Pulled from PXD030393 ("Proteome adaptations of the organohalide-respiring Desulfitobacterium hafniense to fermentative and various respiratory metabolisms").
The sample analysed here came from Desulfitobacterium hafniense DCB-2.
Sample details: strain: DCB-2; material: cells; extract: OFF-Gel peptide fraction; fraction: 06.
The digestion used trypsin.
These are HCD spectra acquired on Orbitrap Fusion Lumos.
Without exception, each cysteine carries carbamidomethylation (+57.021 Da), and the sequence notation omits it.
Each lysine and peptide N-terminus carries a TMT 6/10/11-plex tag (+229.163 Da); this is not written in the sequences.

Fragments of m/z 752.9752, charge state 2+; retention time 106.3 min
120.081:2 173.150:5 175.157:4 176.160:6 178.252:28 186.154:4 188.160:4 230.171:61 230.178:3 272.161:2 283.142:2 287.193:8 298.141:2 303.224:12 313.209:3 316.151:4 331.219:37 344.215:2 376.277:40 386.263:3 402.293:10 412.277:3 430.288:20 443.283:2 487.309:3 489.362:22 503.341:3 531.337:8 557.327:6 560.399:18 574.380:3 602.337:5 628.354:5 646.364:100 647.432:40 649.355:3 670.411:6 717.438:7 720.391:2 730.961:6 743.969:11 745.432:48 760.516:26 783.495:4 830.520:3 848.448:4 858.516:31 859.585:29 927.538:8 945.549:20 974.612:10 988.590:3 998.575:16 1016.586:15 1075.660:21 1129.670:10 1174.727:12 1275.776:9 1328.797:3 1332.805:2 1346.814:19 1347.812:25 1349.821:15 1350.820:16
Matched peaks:
- 646.364: b4
- 230.171: intact tag
- 745.432: b5
- 376.277: y1
- 647.432: y4
- 331.219: b1
- 858.516: b6
- 859.585: y6
- 760.516: y5
- 489.362: y2
- 1075.660: y8
- 430.288: b2
- 945.549: b7
- 560.399: y3
- 998.575: b8-18
- 1016.586: b8
- 1174.727: y9
- 303.224: a1
- 743.969: precursor-18(2+)
- 974.612: y7
- 1129.670: b9
- 402.293: a2
- 531.337: b3
- 927.538: b7-18
- 717.438: a5
- 628.354: b4-18
- 316.151: int(VTD)
- 503.341: a3
- 830.520: a6
- 988.590: a8
- 412.277: b2-18
- 298.141: int(VTD-18)
- 272.161: int(ISA)
Assignment: TVTDVISALK
Match probability: 0.99
Modified residues: only the fixed ones | Formula: C62[13C]8H123N13[15N]2O20 | Precursor error: +5.4 ppm | Bonds covered: 9 of 9 | Source protein: NMT1/THI5 like domain protein (Dhaf_0878, B8FX55) | Position in protein: 180-189 | Species: Desulfitobacterium hafniense | Observed mass: 1503.936 Da | Residues the ladder does not order: none